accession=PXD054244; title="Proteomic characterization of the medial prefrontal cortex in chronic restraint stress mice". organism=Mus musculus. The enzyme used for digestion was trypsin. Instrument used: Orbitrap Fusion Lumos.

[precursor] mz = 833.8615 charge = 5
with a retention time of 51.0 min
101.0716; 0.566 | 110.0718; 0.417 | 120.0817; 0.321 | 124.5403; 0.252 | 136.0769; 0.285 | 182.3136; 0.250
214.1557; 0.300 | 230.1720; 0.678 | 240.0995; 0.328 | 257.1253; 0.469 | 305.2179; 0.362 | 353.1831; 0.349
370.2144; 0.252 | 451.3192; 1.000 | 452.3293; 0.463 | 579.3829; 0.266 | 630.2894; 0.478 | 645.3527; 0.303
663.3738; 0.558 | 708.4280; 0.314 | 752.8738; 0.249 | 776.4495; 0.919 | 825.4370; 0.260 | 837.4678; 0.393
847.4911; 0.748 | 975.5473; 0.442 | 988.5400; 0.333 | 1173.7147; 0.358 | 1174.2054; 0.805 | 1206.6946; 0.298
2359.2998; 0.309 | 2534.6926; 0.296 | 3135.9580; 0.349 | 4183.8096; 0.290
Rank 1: [+304.2071]-QETLAQQQLQLEQIQQLQQQLHQQLEEQK[+304.2071] - 90%
Molecular formula: C167[13C]14H300N48[15N]4O59; Calculated monoisotopic mass: 4164.2424 Da; From protein: Protein piccolo (Pclo, Q9QYX7); Location: 3212-3240; Species: Mus musculus; Precursor neutral mass: 4164.271 Da; Stretches of unproven order: Q1-T3, Q7-L25
Explained peaks:
101.07: Q immonium
110.07: H immonium
305.22: whole tag
451.32: y1
579.38: y2
645.35: b3-H2O
663.37: b3
708.43: y3
776.45: b4
837.47: y4
847.49: b5
975.55: b6